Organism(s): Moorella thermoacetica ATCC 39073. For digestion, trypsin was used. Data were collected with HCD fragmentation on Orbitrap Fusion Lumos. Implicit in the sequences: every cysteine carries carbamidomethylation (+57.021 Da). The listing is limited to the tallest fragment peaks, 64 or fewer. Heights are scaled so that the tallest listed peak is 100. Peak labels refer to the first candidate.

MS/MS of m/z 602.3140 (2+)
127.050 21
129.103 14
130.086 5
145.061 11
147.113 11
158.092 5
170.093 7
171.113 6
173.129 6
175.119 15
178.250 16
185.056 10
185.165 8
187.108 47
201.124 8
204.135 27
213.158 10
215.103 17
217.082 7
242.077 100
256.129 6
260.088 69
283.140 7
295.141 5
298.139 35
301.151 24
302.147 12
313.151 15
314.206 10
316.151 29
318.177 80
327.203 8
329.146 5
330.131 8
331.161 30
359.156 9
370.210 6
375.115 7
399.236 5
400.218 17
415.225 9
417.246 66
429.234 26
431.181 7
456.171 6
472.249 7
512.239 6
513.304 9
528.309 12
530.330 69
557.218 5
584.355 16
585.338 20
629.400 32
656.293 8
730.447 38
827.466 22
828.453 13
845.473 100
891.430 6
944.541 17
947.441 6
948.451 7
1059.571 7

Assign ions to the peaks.
y(1) at 147.113; y(2) at 204.135; y(3) at 318.177; y(4) at 417.246; y(5) at 530.330; y(6) at 629.400; y(7) at 730.447; y(8) at 845.473; y(9) at 944.541; y(10) at 1059.571; b(2) at 145.061; b(3) at 260.088; b(4) at 359.156; y(1)-H2O at 129.103; y(1)-NH3 at 130.086; y(2)-NH3 at 187.108; y(3)-NH3 at 301.151; y(4)-H2O at 399.236; y(4)-NH3 at 400.218; y(5)-NH3 at 513.304; y(8)-H2O at 827.466; y(8)-NH3 at 828.453; b(2)-H2O at 127.050; b(3)-H2O at 242.077; b(5)-H2O at 456.171; b(6)-H2O at 557.218; b(7)-H2O at 656.293; a(4) at 331.161; int. TV-CO at 173.129; int. VI-CO at 185.165; int. TV at 201.124; int. VI at 213.158; int. DV at 215.103; int. DT at 217.082; int. VDT-H2O at 298.139; int. TVI at 314.206; int. VDT at 316.151; int. IVN at 327.203; int. DVD at 330.131; int. DTVI at 429.234; int. DVDT at 431.181

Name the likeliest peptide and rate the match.
- GSDVDTVIVNGK, confident

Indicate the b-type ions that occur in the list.
b2, b3 and b4.

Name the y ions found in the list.
y1, y2, y3, y4, y5, y6, y7, y8, y9 and y10.